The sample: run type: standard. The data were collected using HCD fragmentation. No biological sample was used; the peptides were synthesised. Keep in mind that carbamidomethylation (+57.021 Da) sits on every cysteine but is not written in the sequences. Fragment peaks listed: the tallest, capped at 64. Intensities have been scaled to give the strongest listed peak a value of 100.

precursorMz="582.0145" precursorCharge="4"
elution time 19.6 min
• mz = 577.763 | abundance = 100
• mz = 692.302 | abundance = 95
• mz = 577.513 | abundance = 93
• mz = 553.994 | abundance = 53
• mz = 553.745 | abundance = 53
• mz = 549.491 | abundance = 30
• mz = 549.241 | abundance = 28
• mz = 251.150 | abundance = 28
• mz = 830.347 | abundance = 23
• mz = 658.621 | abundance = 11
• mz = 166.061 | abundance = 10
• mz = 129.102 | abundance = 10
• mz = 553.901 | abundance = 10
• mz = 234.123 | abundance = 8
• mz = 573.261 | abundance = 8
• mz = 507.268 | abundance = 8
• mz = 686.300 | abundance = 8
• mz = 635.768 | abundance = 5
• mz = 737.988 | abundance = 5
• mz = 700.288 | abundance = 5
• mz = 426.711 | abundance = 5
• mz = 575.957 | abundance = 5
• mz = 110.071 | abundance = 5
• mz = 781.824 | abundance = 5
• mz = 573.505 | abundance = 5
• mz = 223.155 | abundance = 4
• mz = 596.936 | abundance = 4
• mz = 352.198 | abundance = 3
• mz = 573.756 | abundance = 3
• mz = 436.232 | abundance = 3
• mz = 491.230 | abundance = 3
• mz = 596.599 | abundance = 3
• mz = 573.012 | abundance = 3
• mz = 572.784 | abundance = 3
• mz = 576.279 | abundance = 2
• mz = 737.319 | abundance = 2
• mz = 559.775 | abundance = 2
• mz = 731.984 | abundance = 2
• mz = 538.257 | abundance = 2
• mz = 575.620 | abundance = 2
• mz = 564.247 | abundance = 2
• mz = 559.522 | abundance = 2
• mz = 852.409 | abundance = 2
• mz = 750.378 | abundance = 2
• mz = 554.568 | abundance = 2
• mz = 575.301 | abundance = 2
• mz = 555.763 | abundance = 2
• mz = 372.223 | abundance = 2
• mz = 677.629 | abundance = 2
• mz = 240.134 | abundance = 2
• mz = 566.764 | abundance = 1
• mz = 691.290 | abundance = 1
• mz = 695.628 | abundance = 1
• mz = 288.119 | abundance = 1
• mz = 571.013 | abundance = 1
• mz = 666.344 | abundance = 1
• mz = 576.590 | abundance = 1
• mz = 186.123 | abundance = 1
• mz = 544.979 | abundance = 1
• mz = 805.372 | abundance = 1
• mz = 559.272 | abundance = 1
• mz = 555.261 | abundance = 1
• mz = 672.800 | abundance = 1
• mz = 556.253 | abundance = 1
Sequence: IHTGEKPYECEECGKAFNR 0.99
Elemental formula: C98H149N29O33S2; Theoretical neutral mass: 2324.0314 Da; Precursor error: -1.1 ppm; Matched intensity: 77%; Cleavages seen: 12 of 18; Precursor neutral mass: 2324.029 Da; Residues whose order the peaks leave open: G4-E5, C10-E11, C13-K15, F17-R19
Labelled peaks: 577.763 = parent-NH3++++ | 692.302 = y17+++ | 577.513 = parent-H2O++++ | 553.994 = y18++++ iso1 | 553.745 = y18++++ | 251.150 = b2 | 830.347 = y13++ | 658.621 = y16+++ | 553.901 = y13+++ | 507.268 = y4 | 635.768 = y10++ | 737.988 = y18+++ | 700.288 = y11++ | 426.711 = y7++ | 110.071 = imm H | 781.824 = y12++ | 223.155 = a2 | 596.936 = y14+++ iso1 | 352.198 = b3 | 436.232 = y3 | 491.230 = y8++ | 596.599 = y14+++ | 737.319 = b12++ | 538.257 = b5 | 852.409 = y7 | 691.290 = y11-H2O++ | 288.119 = internal TGE | 186.123 = internal GK | 672.800 = b11++